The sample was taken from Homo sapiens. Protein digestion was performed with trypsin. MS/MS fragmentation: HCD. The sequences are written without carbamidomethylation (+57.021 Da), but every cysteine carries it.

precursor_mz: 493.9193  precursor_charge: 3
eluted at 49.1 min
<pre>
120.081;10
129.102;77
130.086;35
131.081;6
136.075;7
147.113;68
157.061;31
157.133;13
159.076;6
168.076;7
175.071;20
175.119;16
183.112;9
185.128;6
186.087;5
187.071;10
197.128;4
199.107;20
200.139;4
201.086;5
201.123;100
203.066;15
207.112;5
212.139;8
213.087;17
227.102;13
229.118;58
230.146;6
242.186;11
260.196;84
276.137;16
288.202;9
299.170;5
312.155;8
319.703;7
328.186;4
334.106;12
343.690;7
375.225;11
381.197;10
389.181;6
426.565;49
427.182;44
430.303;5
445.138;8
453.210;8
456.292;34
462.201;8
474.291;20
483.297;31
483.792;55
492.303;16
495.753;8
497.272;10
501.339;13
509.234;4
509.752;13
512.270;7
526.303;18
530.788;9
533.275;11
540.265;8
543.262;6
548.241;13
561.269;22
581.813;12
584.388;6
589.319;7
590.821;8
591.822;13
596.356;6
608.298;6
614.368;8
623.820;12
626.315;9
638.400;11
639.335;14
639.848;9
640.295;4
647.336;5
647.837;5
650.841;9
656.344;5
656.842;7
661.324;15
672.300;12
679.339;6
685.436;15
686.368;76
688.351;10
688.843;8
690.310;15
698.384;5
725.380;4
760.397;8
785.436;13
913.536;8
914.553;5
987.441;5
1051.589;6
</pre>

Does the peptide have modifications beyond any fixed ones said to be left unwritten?
No modifications to list.

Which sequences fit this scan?
SDPEGENIHAGLLK [99%]

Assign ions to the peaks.
260.196 -> y2, 129.102 -> y1-H2O, 147.113 -> y1, 426.565 -> y12^3+, 130.086 -> y1-NH3, 175.071 -> a2, 526.303 -> y10^2+, 203.066 -> b2, 501.339 -> y5, 581.813 -> y11-H2O^2+, 242.186 -> y2-H2O, 638.400 -> y6, 688.351 -> y13-NH3^2+, 590.821 -> y11^2+, 319.703 -> y6^2+, 1051.589 -> y10, 430.303 -> y4, 640.295 -> internal PEGENI